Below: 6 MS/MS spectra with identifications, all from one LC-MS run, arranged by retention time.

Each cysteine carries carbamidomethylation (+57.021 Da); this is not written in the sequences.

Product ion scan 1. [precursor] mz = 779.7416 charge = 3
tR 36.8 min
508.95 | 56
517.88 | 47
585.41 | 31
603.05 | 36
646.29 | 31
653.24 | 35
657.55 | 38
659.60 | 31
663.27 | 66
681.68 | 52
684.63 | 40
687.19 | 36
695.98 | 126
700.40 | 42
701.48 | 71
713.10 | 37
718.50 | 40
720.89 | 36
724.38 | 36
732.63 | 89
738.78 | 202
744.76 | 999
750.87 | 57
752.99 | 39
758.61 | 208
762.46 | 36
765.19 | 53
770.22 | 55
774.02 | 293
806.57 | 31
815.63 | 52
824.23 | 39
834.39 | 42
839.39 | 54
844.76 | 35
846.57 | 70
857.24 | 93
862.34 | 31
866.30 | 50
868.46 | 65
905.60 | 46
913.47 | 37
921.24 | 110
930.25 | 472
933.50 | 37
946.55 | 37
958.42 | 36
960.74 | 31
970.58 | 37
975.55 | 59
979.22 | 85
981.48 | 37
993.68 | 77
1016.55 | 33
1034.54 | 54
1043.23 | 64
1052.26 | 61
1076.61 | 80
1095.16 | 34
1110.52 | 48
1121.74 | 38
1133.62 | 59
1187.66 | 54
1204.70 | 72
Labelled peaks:
| m/z | ion |
|---|---|
| 732.63 | y7 |
| 846.57 | y8 +N |
| 975.55 | y9 +E |
| 1076.61 | y10 +T |
| 1204.70 | y11 +Q |
| 834.39 | b8 |
| 933.50 | b9 +V |
| 1034.54 | b10 +T |
| 1133.62 | b11 +V |
| 946.55 | b18 2+ |
| 774.02 | p-H2O 3+ |
Peptide call: VTSREGGM[+15.9949]VTVQTENGKTVTVK (90%)
Modifications: oxidation on M8; Monoisotopic mass: 2336.2006 Da; Precursor mass error: +1.0 ppm; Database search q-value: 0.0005; Observed mass: 2336.203 Da

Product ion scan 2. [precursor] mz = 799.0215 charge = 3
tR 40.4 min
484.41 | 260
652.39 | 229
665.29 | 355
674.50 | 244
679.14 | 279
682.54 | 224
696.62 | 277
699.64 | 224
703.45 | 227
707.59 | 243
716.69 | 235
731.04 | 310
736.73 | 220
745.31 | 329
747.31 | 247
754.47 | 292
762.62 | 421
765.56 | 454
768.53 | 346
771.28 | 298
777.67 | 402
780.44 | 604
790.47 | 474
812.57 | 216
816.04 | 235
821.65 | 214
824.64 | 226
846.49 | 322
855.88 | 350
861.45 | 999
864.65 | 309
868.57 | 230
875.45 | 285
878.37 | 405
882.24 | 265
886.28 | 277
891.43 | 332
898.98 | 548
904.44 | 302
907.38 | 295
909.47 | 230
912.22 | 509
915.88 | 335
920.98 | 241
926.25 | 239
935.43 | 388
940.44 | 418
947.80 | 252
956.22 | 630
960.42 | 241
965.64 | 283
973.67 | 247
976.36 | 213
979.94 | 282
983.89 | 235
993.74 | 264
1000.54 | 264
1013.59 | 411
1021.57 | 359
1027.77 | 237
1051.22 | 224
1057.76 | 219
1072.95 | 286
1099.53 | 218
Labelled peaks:
| m/z | ion |
|---|---|
| 665.29 | y6 |
| 861.45 | y8 +PV |
| 1021.57 | y9 +C |
| 484.41 | b4 |
Peptide call: LKELPGCSAGCSNCPVCSAAEK (90%)
Modifications: only the fixed ones; Monoisotopic mass: 2394.0436 Da; Precursor mass error: -0.4 ppm; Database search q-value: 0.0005; Observed mass: 2394.043 Da

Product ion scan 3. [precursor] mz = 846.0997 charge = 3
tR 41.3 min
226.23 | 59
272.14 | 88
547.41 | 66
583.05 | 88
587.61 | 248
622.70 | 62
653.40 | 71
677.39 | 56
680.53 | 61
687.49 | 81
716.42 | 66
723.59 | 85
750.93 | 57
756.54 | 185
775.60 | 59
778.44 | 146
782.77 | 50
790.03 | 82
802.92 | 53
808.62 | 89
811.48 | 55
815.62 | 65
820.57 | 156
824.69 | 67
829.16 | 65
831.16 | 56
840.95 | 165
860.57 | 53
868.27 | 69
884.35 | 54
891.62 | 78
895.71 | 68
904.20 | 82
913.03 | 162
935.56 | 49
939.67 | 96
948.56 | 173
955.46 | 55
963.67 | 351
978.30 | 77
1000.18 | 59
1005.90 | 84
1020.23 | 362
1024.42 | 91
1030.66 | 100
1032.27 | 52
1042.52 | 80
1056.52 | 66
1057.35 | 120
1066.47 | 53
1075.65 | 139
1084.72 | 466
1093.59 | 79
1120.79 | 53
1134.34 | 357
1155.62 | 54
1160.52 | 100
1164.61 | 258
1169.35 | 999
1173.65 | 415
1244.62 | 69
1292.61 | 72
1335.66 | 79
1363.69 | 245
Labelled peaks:
| m/z | ion |
|---|---|
| 677.39 | y6 |
| 778.44 | y7 +T |
| 891.62 | y8 +L |
| 948.56 | y9 +G |
| 1173.65 | y11 +PQ |
| 587.61 | y11 2+ |
| 1244.62 | y12 +A |
| 1056.52 | y20 2+ |
| 1120.79 | y21 2+ +Q |
| 1169.35 | y22 2+ +P |
| 1292.61 | b12 |
| 1363.69 | b13 +A |
| 272.14 | y2-NH3 |
| 1155.62 | y11-H2O |
| 963.67 | y18-H2O 2+ |
Peptide call: AQPQAPRQQESAAPQGLTSSTLNR (90%)
Modifications: none; Monoisotopic mass: 2535.2790 Da; Precursor mass error: -0.7 ppm; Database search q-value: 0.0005; Observed mass: 2535.277 Da

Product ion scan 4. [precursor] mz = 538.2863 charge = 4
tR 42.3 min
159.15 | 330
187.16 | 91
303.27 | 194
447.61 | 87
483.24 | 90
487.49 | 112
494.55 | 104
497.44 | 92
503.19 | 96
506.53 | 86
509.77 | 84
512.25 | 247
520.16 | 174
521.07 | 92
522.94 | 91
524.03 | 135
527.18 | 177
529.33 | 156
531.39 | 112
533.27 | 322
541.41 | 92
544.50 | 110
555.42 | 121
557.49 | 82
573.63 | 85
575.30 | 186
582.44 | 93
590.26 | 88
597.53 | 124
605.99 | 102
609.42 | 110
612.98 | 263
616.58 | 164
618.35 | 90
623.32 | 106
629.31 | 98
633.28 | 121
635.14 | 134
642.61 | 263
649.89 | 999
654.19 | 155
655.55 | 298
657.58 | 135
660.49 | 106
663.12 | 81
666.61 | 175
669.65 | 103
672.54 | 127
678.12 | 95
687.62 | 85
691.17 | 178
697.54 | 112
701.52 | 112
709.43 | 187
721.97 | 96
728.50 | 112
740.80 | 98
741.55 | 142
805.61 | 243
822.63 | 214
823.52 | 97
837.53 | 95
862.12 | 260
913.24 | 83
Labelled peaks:
| m/z | ion |
|---|---|
| 303.27 | y2 +QR |
| 709.43 | y5 +YQD |
| 837.53 | y6 +Q |
| 633.28 | y11 2+ |
| 697.54 | y12 2+ +K |
| 740.80 | y13 2+ +S |
| 805.61 | y14 2+ +E |
| 862.12 | y15 2+ +I |
| 187.16 | b2 +SV |
| 541.41 | b5 +QLI |
| 657.58 | b13 2+ |
| 159.15 | a2 |
| 612.98 | b12-H2O 2+ or y16 3+ |
Peptide call: SVQLIESKASKAAQYQDQR (99%)
Modifications: none; Monoisotopic mass: 2149.1127 Da; Precursor mass error: +1.6 ppm; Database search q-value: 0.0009; Observed mass: 2149.116 Da

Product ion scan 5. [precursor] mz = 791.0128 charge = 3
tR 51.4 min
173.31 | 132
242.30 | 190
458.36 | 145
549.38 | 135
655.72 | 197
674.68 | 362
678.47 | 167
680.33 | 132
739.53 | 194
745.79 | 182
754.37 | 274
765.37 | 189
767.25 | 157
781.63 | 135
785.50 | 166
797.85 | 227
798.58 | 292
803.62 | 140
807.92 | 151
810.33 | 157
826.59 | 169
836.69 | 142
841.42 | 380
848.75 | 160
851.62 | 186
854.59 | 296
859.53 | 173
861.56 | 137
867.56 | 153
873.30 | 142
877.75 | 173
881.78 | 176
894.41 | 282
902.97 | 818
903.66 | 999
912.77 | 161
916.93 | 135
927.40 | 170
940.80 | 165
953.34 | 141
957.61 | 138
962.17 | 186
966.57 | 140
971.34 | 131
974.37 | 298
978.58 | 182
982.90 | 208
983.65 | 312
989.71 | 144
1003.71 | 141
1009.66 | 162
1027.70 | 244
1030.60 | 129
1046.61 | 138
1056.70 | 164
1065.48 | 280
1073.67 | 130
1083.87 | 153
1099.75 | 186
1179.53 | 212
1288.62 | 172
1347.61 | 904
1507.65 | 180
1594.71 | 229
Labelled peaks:
| m/z | ion |
|---|---|
| 549.38 | y4 |
| 678.47 | y5 +E |
| 841.42 | y6 +Y |
| 978.58 | y7 +H |
| 1065.48 | y8 +S |
| 1179.53 | y9 +N |
| 1347.61 | y11 +PA |
| 674.68 | y11 2+ |
| 1507.65 | y12 +C |
| 754.37 | y12 2+ |
| 1594.71 | y13 +S |
| 797.85 | y13 2+ |
| 854.59 | y14 2+ +L |
| 902.97 | y15 2+ +P |
| 982.90 | y16 2+ +C |
| 655.72 | y16 3+ |
| 1056.70 | y17 2+ +F |
Peptide call: TASFCPLSCPANSHYELCTR (99%)
Modifications: only the fixed ones; Monoisotopic mass: 2370.0191 Da; Precursor mass error: -1.1 ppm; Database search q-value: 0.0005; Observed mass: 2370.017 Da

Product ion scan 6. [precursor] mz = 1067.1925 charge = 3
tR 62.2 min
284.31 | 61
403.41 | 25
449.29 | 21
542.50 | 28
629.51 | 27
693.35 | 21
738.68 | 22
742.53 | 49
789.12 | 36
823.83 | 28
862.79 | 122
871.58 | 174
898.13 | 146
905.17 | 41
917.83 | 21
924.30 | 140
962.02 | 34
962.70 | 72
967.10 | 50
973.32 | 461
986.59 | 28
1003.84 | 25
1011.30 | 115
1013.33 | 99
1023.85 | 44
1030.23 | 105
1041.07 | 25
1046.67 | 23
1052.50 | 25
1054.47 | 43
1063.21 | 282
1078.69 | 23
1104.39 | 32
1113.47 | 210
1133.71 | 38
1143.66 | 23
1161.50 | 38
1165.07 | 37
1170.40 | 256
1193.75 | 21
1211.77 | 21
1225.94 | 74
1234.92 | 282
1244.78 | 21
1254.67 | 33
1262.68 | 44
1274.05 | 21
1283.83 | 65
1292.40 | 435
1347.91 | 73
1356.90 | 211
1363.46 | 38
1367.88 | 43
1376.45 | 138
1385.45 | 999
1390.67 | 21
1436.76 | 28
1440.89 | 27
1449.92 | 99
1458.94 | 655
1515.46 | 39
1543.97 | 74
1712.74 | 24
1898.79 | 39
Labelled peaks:
| m/z | ion |
|---|---|
| 542.50 | y5 |
| 629.51 | y6 +S |
| 742.53 | y7 +L |
| 871.58 | y8 +E |
| 986.59 | y9 +D |
| 1133.71 | y10 +F |
| 1262.68 | y11 +E |
| 789.12 | y14 2+ +TGR |
| 898.13 | y16 2+ +AF |
| 962.02 | y17 2+ +K |
| 1063.21 | y19 2+ +TT |
| 1170.40 | y21 2+ +DV |
| 1234.92 | y22 2+ +E |
| 1292.40 | y23 2+ +D |
| 1356.90 | y24 2+ +E |
| 1385.45 | y25 2+ +G |
| 1458.94 | y26 2+ +F |
| 1515.46 | y27 2+ +I |
| 1543.97 | y28 2+ +G |
| 284.31 | b3 +IGI |
| 1165.07 | b21 2+ |
| 862.79 | y15 2+ or b16 2+ |
| 1376.45 | y25-H2O 2+ or y25-NH3 2+ |
Peptide call: IGIFGEDEDVTTKAFTGREFDELSPAAQR (99%)
Modifications: none; Monoisotopic mass: 3198.5469 Da; Precursor mass error: +2.7 ppm; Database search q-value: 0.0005; Observed mass: 3198.556 Da

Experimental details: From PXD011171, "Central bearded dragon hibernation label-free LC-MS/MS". Organism(s): Pogona vitticeps. The sample was digested using trypsin. The instrument in this experiment was Orbitrap Fusion Lumos. Fragment m/z values are accurate only to about 0.5.